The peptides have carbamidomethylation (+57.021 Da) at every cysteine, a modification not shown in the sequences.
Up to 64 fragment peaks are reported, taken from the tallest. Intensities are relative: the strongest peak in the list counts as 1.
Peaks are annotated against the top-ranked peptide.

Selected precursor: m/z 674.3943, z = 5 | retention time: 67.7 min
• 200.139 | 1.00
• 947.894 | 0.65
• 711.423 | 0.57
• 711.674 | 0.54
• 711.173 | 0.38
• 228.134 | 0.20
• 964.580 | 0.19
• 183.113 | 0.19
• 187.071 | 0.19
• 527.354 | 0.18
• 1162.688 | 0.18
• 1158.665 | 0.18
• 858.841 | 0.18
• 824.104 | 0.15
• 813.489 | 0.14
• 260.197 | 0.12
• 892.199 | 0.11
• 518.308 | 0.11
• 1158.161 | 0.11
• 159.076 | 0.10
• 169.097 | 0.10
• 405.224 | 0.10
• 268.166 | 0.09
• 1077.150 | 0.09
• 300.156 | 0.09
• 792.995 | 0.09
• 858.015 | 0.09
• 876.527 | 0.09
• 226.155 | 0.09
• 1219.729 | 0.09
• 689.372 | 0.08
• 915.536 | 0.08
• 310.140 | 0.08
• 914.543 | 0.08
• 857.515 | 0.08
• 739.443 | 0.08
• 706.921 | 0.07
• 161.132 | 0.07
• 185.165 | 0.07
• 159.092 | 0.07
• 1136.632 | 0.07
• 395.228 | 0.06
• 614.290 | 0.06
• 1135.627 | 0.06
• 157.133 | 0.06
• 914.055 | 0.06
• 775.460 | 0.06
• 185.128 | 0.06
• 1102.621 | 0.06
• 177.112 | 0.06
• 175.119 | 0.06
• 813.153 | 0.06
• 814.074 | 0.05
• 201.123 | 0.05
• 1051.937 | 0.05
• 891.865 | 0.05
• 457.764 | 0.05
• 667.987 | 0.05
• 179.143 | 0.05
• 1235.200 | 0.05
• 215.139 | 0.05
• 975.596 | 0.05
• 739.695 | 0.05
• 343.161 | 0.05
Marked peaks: a2 at 200.139, b2 at 228.134, y2 at 260.197, PAV internal at 268.166, IDA internal at 300.156, b3 at 343.161, PAVH internal at 405.224, PAVHI internal at 518.308, y5 at 527.354, y21+++ at 775.460, y14++ at 792.995, y22+++ at 813.153, y22+++ 13C at 813.489, y15++ at 857.515, y15++ 13C at 858.015, y23+++ at 858.841, y24+++ at 891.865, y24+++ 13C at 892.199, y16++ at 914.055, y25+++ at 915.536, y26+++ at 947.894, y17++ at 964.580, y19++ at 1077.150, y21++ at 1162.688
Likeliest peptide: NIDALPAVHIGNPKTLEFQVVRTTLLPGLLK
Match confidence: 99%
Modifications: none
Molecular formula: C155H259N41O42
Error: -1.2 ppm
Backbone bonds with an ion: 15 of 30
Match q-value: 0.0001
From protein: Phenylalanine--tRNA ligase beta subunit (beta-PheRS, Q9VCA5)
Location: 428-458
Protein's organism: Drosophila melanogaster
Order taken from the database: N1-I2, A4-L5, G11-N12, P13-K14, F18-L26, P27-L29, L30-K31

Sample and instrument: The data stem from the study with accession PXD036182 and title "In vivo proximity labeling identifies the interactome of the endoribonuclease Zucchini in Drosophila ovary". Derived from Drosophila melanogaster. Ovaries lysed in SDS, acetone precipitated, urea denatured, reduced, alkylated, trypsin digested; biotinylated peptides enriched on streptavidin beads and eluted with acetonitrile/TFA; label-free LC-MS/MS on Orbitrap Eclipse. Conditions of this sample: material: ovary; genotype: transgenic Zucchini-TurboID; treatment: bait: Zucchini-TurboID; extract: streptavidin-enriched biotinylated peptides. Protease for the digest: trypsin. The instrument in this experiment was Orbitrap Eclipse; ions were fragmented by HCD.